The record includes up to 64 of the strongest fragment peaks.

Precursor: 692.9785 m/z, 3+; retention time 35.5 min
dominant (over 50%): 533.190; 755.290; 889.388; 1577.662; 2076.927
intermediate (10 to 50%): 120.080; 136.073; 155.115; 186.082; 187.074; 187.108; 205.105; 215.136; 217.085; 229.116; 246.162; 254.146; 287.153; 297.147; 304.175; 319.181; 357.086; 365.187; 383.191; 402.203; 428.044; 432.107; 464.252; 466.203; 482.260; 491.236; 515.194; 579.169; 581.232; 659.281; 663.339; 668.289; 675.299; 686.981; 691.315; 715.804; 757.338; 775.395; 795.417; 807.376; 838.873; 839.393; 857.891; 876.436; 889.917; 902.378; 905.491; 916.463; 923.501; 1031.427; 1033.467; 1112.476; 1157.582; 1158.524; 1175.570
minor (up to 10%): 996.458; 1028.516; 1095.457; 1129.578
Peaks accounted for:
y4 466.203
y5 581.232
y7 755.290
y8 902.378
y9 1031.427
y12++ 715.804
y13 1577.662
y14++ 838.873
y15++ 889.388
b2 187.074
b10 1175.570
b4-H2O 383.191
b5-H2O 482.260
b9-H2O 1028.516
b10-NH3 1158.524
p-H2O+++ 686.981
p 2076.927
imm(F) 120.080
Putative peptide: EGLTVFRDQEFSSDM[Oxidation]GSR - secure, 99%
Modifications: oxidation on M15
Formula: C86H133N25O33S
Monoisotopic mass: 2075.9218 Da
Precursor mass error: -3.9 ppm
Cleavages seen: 10 of 17
Precursor neutral mass: 2075.914 Da
Order taken from the database: E1-G2, R7-Q9, M15-R18

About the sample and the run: The sample: organism: Physcomitrella patens. Peptides were generated by digestion with trypsin. What were the spectra measured on? TripleTOF 5600.